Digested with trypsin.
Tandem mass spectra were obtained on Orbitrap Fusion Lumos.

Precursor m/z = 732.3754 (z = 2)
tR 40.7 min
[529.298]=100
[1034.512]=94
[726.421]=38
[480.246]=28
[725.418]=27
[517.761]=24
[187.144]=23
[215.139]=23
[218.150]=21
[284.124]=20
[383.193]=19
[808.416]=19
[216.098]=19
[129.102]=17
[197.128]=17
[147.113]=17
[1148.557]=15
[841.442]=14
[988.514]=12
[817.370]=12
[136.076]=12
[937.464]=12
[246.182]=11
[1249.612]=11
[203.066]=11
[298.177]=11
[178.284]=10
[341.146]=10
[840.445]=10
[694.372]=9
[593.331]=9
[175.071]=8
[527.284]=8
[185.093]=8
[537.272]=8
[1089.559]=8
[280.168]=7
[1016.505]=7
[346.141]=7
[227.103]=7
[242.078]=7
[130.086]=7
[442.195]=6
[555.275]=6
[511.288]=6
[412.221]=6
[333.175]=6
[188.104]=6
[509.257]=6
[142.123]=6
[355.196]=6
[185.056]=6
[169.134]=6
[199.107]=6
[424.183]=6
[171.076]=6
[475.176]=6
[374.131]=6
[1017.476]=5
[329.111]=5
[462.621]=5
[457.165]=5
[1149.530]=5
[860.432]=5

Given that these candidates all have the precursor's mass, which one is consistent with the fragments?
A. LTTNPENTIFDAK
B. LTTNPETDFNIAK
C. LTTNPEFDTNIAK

Choose A, LTTNPENTIFDAK. b and y ion matches: 14 for A, 10 for B and 10 for C.

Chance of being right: 99%
Identified fragments: 129.102 y_1-H2O, 130.086 y_1-NH3, 147.113 y_1, 187.144 a_2, 188.104 internal TN-CO, 197.128 b_2-H2O, 199.107 internal PE-CO, 215.139 b_2, 216.098 internal TN, 218.150 y_2, 227.103 internal PE, 298.177 b_3-H2O, 333.175 y_3, 341.146 internal NPE, 412.221 b_4-H2O, 442.195 internal TNPE, 480.246 y_4, 509.257 y_9-NH3++, 517.761 y_9++, 527.284 b_5, 555.275 internal PENTI, 593.331 y_5, 694.372 y_6, 808.416 y_7, 937.464 y_8, 1016.505 y_9-H2O, 1017.476 y_9-NH3, 1034.512 y_9, 1148.557 y_10, 1249.612 y_11